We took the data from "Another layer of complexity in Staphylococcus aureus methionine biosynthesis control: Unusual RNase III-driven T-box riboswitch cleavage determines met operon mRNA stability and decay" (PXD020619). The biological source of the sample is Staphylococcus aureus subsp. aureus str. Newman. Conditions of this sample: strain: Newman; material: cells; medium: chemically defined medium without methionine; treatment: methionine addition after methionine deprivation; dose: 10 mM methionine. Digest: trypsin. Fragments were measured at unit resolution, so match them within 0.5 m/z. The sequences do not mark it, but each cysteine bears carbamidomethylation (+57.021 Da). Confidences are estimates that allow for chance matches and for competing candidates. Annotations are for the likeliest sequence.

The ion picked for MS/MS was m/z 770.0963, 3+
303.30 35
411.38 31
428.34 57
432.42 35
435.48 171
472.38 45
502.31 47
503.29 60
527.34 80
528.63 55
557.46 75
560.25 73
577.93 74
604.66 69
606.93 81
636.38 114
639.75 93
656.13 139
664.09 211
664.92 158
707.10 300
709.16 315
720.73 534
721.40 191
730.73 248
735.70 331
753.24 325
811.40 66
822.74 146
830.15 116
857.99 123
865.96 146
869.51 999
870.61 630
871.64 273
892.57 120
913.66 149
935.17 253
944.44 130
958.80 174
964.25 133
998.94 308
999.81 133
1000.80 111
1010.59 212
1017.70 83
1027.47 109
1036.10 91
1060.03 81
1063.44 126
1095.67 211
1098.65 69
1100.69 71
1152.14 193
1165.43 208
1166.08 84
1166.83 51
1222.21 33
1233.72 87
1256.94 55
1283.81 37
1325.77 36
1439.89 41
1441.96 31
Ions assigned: 560.25 = y5, 869.51 = y8, 435.48 = y8++, 998.94 = y18++, 709.16 = y19+++, 428.34 = b4, 527.34 = b5, 913.66 = b8, 664.09 = b12++, 1439.89 = b13, 720.73 = b13++, 721.40 = b20+++, 865.96 = b16-H2O++, 870.61 = y8 iso1
Potential peptides:
1) ALKDVEKELGQDIPLVINGEK (90%)
PTMs: none | Formula: C102H174N26O34 | Theoretical neutral mass: 2307.2686 Da | Error: -0.7 ppm | Explained intensity: 40% | Bonds covered: 9 of 20 | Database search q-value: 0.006